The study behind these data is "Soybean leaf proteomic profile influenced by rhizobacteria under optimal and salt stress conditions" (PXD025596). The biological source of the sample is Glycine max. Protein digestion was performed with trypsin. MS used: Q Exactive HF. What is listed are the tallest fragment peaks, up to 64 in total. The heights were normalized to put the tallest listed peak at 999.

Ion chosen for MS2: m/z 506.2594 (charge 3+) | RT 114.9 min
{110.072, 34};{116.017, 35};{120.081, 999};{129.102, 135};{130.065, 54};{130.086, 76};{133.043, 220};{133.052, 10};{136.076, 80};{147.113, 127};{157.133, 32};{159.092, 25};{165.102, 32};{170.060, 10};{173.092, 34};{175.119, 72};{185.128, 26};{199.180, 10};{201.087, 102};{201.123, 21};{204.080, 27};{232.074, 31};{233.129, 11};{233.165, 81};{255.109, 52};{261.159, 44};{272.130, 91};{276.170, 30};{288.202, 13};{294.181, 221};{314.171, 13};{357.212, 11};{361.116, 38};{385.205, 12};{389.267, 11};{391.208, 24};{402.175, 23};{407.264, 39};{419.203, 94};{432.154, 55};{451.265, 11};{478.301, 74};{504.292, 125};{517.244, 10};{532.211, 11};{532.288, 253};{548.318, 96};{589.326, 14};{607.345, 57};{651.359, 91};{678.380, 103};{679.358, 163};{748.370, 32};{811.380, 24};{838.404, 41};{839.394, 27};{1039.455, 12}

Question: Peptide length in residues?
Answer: Residues: 12.

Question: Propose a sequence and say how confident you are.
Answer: DRFLFC[+57.0215]AEAIFK (confidence 99%)

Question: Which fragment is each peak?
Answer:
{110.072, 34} unassigned;{116.017, 35} unassigned;{120.081, 999} imm(F);{129.102, 135} y_1-H2O;{130.065, 54} unassigned;{130.086, 76} y_1-NH3;{133.043, 220} imm(C(cam));{133.052, 10} unassigned;{136.076, 80} unassigned;{147.113, 127} y_1;{157.133, 32} AI-CO internal;{159.092, 25} unassigned;{165.102, 32} unassigned;{170.060, 10} unassigned;{173.092, 34} AE-CO internal;{175.119, 72} unassigned;{185.128, 26} AI internal;{199.180, 10} unassigned;{201.087, 102} AE internal;{201.123, 21} unassigned;{204.080, 27} C[+57.0215]A-CO internal;{232.074, 31} C[+57.0215]A internal;{233.129, 11} unassigned;{233.165, 81} FL-CO internal;{255.109, 52} b_2-NH3;{261.159, 44} FL internal;{272.130, 91} unassigned;{276.170, 30} y_2-H2O;{288.202, 13} unassigned;{294.181, 221} y_2;{314.171, 13} EAI internal;{357.212, 11} unassigned;{361.116, 38} C[+57.0215]AE internal;{385.205, 12} AEAI internal;{389.267, 11} unassigned;{391.208, 24} a_3;{402.175, 23} b_3-NH3;{407.264, 39} y_3;{419.203, 94} b_3;{432.154, 55} C[+57.0215]AEA internal;{451.265, 11} unassigned;{478.301, 74} y_4;{504.292, 125} a_4;{517.244, 10} unassigned;{532.211, 11} unassigned;{532.288, 253} b_4;{548.318, 96} unassigned;{589.326, 14} unassigned;{607.345, 57} y_5;{651.359, 91} a_5;{678.380, 103} y_6;{679.358, 163} b_5;{748.370, 32} unassigned;{811.380, 24} unassigned;{838.404, 41} y_7;{839.394, 27} b_6;{1039.455, 12} b_8

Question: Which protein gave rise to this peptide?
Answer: Ribulose bisphosphate carboxylase large chain (rbcL, P27066), residues 216 to 227.

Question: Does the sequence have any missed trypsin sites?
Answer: The number of missed sites is 1: after R2.